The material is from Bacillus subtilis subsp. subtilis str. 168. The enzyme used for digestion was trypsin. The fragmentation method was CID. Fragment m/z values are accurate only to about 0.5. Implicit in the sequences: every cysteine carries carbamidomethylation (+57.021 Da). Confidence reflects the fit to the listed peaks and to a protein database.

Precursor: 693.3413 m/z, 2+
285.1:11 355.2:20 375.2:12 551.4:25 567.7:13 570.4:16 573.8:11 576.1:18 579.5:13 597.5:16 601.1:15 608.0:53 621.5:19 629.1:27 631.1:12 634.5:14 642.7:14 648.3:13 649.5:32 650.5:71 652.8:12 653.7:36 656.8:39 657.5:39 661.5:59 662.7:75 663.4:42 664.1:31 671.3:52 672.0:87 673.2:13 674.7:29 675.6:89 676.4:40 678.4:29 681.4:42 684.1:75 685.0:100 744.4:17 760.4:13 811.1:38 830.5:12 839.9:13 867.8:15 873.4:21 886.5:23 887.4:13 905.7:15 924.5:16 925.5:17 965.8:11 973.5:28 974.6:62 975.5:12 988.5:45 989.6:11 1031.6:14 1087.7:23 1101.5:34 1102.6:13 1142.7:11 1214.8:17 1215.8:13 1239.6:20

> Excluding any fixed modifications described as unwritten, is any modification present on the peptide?
Yes, the peptide is modified: carbamylation on the N-terminus and oxidation on M6.

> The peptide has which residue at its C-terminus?
Lysine, written K.

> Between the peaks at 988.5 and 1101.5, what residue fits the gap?
The difference is 113.0, which corresponds to leucine or isoleucine (L/I), residue mass 113.1.

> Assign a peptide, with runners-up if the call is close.
(carb)-QILDEM(ox)LEAHK
Estimated probability: 85%
Alternative assignments: none

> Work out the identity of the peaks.
684.1 prec-H2O(2+); 608.0 y_10(2+); 988.5 y_8; 1101.5 y_9; 551.4 y_9(2+); 873.4 y_7; 1239.6 b_10; 355.2 y_3; 744.4 y_6; 1214.8 y_10; 597.5 y_5; 1031.6 b_8; 1215.8 y_10+i; 285.1 b_2; 989.6 y_8+i

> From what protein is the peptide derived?
Probable 6-phospho-beta-glucosidase (licH, P46320), residues 420 to 430.

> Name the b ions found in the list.
b2, b8 and b10.

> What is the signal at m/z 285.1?
Peak at m/z 285.1, assigned b_2: the first 2 residues (QI), charge 1+.

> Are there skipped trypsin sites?
No site was missed.